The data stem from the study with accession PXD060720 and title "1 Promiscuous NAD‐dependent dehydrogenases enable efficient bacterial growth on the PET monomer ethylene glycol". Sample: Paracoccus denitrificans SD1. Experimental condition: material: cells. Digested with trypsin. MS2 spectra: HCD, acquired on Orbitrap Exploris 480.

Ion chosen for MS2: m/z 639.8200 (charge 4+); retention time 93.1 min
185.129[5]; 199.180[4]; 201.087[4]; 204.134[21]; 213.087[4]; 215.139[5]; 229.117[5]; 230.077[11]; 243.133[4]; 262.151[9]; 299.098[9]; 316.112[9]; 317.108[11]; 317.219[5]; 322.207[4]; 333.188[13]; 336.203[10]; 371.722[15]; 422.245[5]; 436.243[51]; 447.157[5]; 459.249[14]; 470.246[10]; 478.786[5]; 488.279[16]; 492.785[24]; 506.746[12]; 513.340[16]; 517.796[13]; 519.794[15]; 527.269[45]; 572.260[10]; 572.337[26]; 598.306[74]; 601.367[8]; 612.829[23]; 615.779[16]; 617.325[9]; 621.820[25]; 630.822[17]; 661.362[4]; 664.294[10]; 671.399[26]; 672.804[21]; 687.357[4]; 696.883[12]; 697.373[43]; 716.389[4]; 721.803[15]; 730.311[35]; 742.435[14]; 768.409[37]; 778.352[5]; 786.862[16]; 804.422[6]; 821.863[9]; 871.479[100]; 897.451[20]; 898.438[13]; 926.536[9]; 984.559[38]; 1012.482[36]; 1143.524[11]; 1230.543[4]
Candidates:
1. ALHHLVAEILDNSMDEAVAGHASR [99%]
Mods: none; Chemical formula: C108H174N34O36S; Monoisotopic mass: 2555.2551 Da; Precursor error: -1.6 ppm; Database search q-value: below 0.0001; Observed mass: 2555.251 Da
Peak identities:
- 185.129: b2
- 201.087: int. AE
- 215.139: int. EI-CO
- 229.117: int. LD
- 230.077: int. DN
- 243.133: int. EI
- 262.151: y2
- 299.098: int. DNS-H2O
- 316.112: int. DEA
- 317.108: int. DNS
- 333.188: y3
- 336.203: b6(2+)
- 371.722: b7(2+)
- 436.243: b8(2+)
- 447.157: int. MDEA
- 459.249: b4
- 470.246: y4
- 492.785: b9(2+)
- 506.746: y10(2+)
- 527.269: y5
- 572.260: y11(2+)
- 572.337: b5
- 598.306: y6
- 615.779: y12(2+)
- 664.294: y13-NH3(2+)
- 671.399: b6
- 672.804: y13(2+)
- 697.373: y7
- 721.803: y14-NH3(2+)
- 730.311: y14(2+)
- 742.435: b7
- 768.409: y8
- 778.352: y15-NH3(2+)
- 786.862: y15(2+)
- 871.479: b8
- 897.451: y9
- 984.559: b9
- 1012.482: y10
- 1143.524: y11
- 1230.543: y12